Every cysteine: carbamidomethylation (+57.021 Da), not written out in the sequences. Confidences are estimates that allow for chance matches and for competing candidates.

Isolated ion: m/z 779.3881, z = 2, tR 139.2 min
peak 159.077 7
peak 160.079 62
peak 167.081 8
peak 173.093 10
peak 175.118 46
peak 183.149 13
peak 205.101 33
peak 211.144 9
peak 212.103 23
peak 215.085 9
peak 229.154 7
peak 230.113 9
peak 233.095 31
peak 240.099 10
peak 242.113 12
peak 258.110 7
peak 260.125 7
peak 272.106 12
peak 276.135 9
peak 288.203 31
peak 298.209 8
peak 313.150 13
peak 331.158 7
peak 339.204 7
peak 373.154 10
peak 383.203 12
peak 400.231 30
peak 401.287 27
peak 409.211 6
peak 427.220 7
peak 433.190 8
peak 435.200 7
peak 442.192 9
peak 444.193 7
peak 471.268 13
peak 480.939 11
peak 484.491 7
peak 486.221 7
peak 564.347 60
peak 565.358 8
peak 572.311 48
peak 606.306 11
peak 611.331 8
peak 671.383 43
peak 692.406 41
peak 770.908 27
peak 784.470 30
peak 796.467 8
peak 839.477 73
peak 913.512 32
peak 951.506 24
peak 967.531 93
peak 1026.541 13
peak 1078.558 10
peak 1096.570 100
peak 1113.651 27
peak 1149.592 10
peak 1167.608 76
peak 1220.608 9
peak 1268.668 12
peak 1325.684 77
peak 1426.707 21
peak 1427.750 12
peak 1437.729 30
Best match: MTGTAEQFQYILR (prob. 0.99)
Elemental formula: C69H108N18O21S | Monoisotopic mass: 1556.7657 Da | Mass error: -2.6 ppm | Matched intensity: 60% | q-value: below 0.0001 | Precursor neutral mass: 1556.762 Da | Residues whose order the peaks leave open: none
Peak assignments: 175.118 -> y1 +R, 288.203 -> y2 +L, 401.287 -> y3 +I, 564.347 -> y4 +Y, 692.406 -> y5 +Q, 839.477 -> y6 +F, 967.531 -> y7 +Q, 1096.570 -> y8 +E, 1167.608 -> y9 +A, 1268.668 -> y10 +T, 1325.684 -> y11 +G, 1426.707 -> y12 +T, 233.095 -> b2 +MT, 1078.558 -> y8-18, 1149.592 -> y9-18, 215.085 -> b2-18, 272.106 -> b3-18, 373.154 -> b4-18, 444.193 -> b5-18, 205.101 -> a2, 159.077 -> int. TG, 173.093 -> int. TA, 212.103 -> int. GTA-18, 230.113 -> int. GTA, 240.099 -> int. EQ-18, 242.113 -> int. TGT-18, 258.110 -> int. EQ, 260.125 -> int. TGT, 276.135 -> int. QF, 331.158 -> int. TGTA

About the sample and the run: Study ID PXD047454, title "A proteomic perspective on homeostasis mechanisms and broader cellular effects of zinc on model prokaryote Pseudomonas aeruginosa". Organism of origin: Pseudomonas aeruginosa PAO1. Digestion of the proteins employed trypsin. The instrument used was Q Exactive.